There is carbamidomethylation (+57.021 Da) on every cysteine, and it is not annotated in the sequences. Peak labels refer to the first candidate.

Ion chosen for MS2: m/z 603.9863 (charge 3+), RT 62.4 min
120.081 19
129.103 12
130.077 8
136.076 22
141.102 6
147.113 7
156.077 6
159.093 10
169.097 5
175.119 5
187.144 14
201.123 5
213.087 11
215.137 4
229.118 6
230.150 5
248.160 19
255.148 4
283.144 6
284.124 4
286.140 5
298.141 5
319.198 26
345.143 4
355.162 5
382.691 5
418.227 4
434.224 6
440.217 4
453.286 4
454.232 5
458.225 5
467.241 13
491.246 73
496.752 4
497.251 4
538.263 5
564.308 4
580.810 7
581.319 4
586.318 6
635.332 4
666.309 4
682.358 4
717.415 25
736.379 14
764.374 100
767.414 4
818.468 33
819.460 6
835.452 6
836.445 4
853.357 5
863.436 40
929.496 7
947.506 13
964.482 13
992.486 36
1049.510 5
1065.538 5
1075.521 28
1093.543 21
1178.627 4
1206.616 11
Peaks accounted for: 147.113 y(1); 248.160 y(2); 319.198 y(3); 434.224 y(4); 491.246 y(5); 717.415 y(7); 818.468 y(8); 947.506 y(9); 467.241 b(3); 635.332 b(5); 764.374 b(6); 382.691 b(6)^2; 863.436 b(7); 992.486 b(8); 496.752 b(8)^2; 1093.543 b(9); 1206.616 b(10); 129.103 y(1)-18; 230.150 y(2)-18; 586.318 y(6)-18; 929.496 y(9)-18; 1075.521 b(9)-18; 538.263 b(9)-18^2; 283.144 a(2); 736.379 a(6); 835.452 a(7); 1065.538 a(9); 1178.627 a(10); 141.102 int(PA-28); 169.097 int(PA); 187.144 int(TL-28); 201.123 int(EV-28); 215.137 int(TL); 229.118 int(EV); 286.140 int(LGD); 298.141 int(PAE); 345.143 int(GDAT); 120.081 imm. F; 136.076 imm. Y; 497.251 b(8)^2 isotope
Candidate: YFRPAEVETLLGDATK
How sure: 0.99
Modified residues: none
Calculated monoisotopic mass: 1808.9309 Da
Precursor mass error: +3.4 ppm
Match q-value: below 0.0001
Order taken from the database: Y1-R3, P4-A5

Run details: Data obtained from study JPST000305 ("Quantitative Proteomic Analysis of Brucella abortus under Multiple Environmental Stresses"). Organism(s): Brucella abortus. Sample conditions: strain: 104-M; material: cells. Enzymatic digestion was performed using trypsin. Instrument for these spectra: Q Exactive.